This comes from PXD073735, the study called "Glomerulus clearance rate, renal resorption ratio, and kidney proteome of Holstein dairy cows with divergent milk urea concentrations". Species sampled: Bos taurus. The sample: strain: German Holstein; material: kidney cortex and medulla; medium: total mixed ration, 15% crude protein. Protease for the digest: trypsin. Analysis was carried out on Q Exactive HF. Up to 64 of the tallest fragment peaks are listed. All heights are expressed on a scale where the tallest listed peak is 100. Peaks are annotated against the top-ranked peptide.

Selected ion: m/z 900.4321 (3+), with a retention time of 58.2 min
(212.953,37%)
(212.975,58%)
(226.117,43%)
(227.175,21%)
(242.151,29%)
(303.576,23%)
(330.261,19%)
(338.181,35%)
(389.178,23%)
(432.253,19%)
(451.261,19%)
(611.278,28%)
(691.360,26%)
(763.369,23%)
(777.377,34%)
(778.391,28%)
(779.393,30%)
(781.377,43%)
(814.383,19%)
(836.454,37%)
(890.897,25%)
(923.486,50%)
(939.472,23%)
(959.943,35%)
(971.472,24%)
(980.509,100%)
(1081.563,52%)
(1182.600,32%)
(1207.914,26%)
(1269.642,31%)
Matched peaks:
ion	m/z
y2 +YR	338.18
y3 +I	451.26
y7	836.45
y8 +S	923.49
y9 +G	980.51
y10 +T	1081.56
y11 +T	1182.60
y12 +S	1269.64
y17^2	959.94
b3 +AVA	242.15
b7	781.38
b7-18	763.37
PQ internal	226.12
QYP internal	389.18
Rank 1: AVAFTQYPQYSC[Propionamide]STTGSSLNAIYR 90%
Modified residues: propionamide on C12; Chemical formula: C119H179N31O39S; Share of listed intensity explained: 56%; Backbone bonds with an ion: 10 of 23; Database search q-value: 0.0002; Protein match: Ferrochelatase, mitochondrial (FECH, P22600); Protein's organism: Bos taurus; Observed mass: 2698.274 Da; Order not shown by the fragments: A1-A3, F4-Y7, P8-C12, S18-A21, Y23-R24